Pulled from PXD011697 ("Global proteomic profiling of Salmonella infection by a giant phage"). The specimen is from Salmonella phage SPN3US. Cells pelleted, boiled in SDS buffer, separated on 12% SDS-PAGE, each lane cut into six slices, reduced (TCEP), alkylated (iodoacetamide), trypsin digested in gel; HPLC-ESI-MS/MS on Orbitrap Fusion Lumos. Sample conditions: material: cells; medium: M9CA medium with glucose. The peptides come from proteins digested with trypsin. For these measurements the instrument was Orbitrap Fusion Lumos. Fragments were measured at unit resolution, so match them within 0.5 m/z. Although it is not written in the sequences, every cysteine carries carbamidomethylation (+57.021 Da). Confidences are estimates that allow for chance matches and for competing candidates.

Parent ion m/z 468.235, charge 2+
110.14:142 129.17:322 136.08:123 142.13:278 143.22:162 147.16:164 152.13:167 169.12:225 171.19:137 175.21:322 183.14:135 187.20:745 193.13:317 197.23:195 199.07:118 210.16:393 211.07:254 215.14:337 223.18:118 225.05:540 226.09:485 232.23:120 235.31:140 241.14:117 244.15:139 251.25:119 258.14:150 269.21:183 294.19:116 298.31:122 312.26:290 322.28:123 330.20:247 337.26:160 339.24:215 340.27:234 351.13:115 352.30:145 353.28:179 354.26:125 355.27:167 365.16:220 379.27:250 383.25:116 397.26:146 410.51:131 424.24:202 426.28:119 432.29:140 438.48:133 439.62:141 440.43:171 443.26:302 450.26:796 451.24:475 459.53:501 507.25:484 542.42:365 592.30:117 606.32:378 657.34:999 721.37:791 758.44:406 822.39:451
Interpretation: LTDVQM(+15.99)GR 0.99
Share of listed intensity explained: 31% | Bonds covered: 7 of 7 | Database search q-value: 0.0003 | Source protein: Putative DNA-directed RNA polymerase beta subunit 5 (SPN3US_0241, G5DEY4) | Position in protein: 261-268 | Protein's organism: Salmonella phage | Order taken from the database: none
Explained peaks:
110.14 142 none
129.17 322 none
136.08 123 none
142.13 278 none
143.22 162 none
147.16 164 none
152.13 167 none
169.12 225 none
171.19 137 none
175.21 322 y1
183.14 135 none
187.20 745 a2
193.13 317 none
197.23 195 b2-H2O
199.07 118 none
210.16 393 none
211.07 254 none
215.14 337 b2
223.18 118 none
225.05 540 none
226.09 485 none
232.23 120 y2
235.31 140 none
241.14 117 none
244.15 139 none
251.25 119 none
258.14 150 none
269.21 183 none
294.19 116 none
298.31 122 none
312.26 290 b3-H2O
322.28 123 none
330.20 247 b3
337.26 160 none
339.24 215 none
340.27 234 none
351.13 115 none
352.30 145 none
353.28 179 none
354.26 125 none
355.27 167 none
365.16 220 none
379.27 250 y3
383.25 116 none
397.26 146 none
410.51 131 none
424.24 202 none
426.28 119 none
432.29 140 none
438.48 133 none
439.62 141 none
440.43 171 none
443.26 302 none
450.26 796 none
451.24 475 none
459.53 501 prec-H2O++
507.25 484 y4
542.42 365 none
592.30 117 none
606.32 378 y5
657.34 999 none
721.37 791 y6
758.44 406 none
822.39 451 y7